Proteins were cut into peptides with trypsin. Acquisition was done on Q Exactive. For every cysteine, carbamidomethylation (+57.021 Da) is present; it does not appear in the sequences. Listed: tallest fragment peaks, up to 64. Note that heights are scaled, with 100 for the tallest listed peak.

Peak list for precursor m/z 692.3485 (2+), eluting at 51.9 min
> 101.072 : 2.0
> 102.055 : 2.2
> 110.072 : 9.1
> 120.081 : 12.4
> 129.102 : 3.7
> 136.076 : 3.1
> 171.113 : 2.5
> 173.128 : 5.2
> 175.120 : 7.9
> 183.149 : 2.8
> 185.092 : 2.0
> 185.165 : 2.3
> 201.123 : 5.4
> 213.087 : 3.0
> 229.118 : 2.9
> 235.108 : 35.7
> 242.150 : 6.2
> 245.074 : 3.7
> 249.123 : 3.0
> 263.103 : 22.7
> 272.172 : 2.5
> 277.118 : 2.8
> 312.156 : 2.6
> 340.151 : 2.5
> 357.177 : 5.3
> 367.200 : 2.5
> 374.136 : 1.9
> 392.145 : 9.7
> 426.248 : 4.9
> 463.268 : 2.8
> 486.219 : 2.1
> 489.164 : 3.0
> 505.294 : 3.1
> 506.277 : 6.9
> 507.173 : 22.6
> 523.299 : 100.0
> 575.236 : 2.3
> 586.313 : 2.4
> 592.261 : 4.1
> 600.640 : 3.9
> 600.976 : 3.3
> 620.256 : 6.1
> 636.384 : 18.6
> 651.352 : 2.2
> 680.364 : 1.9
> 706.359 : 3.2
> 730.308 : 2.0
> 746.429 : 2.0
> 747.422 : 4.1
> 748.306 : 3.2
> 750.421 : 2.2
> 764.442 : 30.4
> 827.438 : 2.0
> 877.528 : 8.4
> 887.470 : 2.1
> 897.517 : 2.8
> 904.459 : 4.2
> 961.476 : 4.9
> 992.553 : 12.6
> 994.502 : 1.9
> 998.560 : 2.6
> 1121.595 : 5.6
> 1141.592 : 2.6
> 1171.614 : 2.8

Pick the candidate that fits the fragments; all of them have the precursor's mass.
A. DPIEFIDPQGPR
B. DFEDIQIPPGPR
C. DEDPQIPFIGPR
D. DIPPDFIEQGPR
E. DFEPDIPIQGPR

Answer: B (DFEDIQIPPGPR). A count of matched b and y ions gives 5 for A, 13 for B, 3 for C, 4 for D and 6 for E.

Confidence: 0.99
Labelled peaks:
y1: 175.120
y2: 272.172
y4: 426.248
y5: 523.299
y6: 636.384
y7: 764.442
y8: 877.528
y9: 992.553
y10: 1121.595
b2: 263.103
b3: 392.145
b4: 507.173
b5: 620.256
y5-NH3: 506.277
y7-NH3: 747.422
b3-H2O: 374.136
b4-H2O: 489.164
b6-H2O: 730.308
a2: 235.108
a5: 592.261
internal DI-CO: 201.123
internal DI: 229.118
internal IQ: 242.150
internal FE-CO: 249.123
internal FE: 277.118
internal DIQ: 357.177
internal EDIQ: 486.219
immonium Q: 101.072
immonium E: 102.055
immonium F: 120.081